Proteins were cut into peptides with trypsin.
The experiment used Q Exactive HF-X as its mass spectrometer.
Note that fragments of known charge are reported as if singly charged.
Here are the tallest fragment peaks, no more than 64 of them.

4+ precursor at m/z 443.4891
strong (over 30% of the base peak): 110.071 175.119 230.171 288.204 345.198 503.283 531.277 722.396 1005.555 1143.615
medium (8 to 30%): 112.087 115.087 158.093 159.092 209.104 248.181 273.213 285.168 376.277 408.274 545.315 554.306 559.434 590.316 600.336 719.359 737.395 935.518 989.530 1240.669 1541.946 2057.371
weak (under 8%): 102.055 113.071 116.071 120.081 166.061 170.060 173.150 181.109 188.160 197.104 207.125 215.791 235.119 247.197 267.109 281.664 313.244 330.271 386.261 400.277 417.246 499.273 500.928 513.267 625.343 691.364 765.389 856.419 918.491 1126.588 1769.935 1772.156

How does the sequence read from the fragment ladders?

With a charge of 4+, the precursor at m/z 443.4891 amounts to 1769.927 Da as a neutral molecule.

Start at 19.018 (water plus a proton) and follow the y series from the C-terminus:
y1 175.119: +156.101 = R
y2 288.204: +113.085 = L/I
y3 417.246: +129.042 = E
y4 554.306: +137.060 = H
y5 625.343: +71.037 = A
y6 722.396: +97.053 = P
y8 935.518: +213.122 = a gap consistent with G + R, or N + V
y10 1143.615: +208.097 = a gap consistent with A + H
y11 1240.669: +97.054 = P
Last y ion to whole peptide (MH+): 530.27 = a gap consistent with D + W, after taking off the terminal +229.16

The b series goes from the N-terminus, and its starting value is a proton (1.007):
b1 345.198: +344.191 = D with the terminal +229.16
b2 531.277: +186.079 = W
b4 765.389: +234.112 = a gap consistent with A + Y, or F + S, or H + P

From b 765.389, y 1143.615 and the neutral mass: 137.06 = H
From b 765.389, y 935.518 and the neutral mass: 71.03 = A

Result: (tmt)-DWPHA[213.122 Da]PAHELR, incomplete where a mass is shown. L stands for leucine or isoleucine, which have the same mass.

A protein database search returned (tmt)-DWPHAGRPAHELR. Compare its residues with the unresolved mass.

GR weighs 213.123, for the gap of 213.122.
Total: 1769.928 Da calculated, 1769.927 Da from the precursor.

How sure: near certain
Labelled peaks: 175.12 [y1], 288.20 [y2], 417.25 [y3], 554.31 [y4], 625.34 [y5], 722.40 [y6], 935.52 [y8], 1143.62 [y10], 1240.67 [y11], 345.20 [b1], 531.28 [b2], 765.39 [b4], 158.09 [y1-NH3], 918.49 [y8-NH3], 989.53 [y9-NH3], 1126.59 [y10-NH3], 513.27 [b2-H2O], 503.28 [a2], 600.34 [a3], 737.40 [a4], 181.11 [int. HA-CO], 207.13 [int. PH-CO], 209.10 [int. HA], 235.12 [int. PH], 267.11 [int. HE], 285.17 [int. AGR], 102.06 [immonium E], 110.07 [immonium H], 112.09 [immonium R-NH3], 159.09 [immonium W], 230.17 [cleaved tag]